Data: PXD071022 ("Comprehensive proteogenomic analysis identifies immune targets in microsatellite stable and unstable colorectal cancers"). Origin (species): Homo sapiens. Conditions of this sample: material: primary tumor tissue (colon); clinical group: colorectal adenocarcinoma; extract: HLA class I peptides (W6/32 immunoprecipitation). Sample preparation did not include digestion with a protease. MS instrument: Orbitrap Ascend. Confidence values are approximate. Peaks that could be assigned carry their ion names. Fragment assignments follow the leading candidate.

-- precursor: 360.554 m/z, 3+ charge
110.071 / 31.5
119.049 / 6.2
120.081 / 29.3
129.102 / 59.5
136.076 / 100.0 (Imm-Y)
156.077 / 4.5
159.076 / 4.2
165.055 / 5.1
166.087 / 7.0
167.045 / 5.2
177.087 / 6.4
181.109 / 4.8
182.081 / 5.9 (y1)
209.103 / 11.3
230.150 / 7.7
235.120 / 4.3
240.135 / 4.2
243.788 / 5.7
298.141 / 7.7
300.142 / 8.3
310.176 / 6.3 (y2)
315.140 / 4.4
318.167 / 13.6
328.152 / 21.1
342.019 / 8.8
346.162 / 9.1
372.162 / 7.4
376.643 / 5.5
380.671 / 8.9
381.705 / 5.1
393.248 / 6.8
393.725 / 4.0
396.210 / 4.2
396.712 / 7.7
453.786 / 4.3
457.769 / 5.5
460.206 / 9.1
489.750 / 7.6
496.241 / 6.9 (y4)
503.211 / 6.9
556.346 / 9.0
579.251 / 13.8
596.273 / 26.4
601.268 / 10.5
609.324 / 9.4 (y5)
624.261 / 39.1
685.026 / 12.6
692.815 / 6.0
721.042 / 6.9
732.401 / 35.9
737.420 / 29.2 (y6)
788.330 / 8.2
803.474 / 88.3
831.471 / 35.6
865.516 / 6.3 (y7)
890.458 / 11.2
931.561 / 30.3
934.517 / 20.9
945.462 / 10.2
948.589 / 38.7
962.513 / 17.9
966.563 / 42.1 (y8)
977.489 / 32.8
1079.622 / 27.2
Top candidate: ITKKLGEKY
P(correct): 0.99
Mods: none | Molecular formula: C50H86N12O14 | Calculated monoisotopic mass: 1078.6386 Da | Matched intensity: 20% | Precursor neutral mass: 1078.640 Da | Stretches of unproven order: G6-E7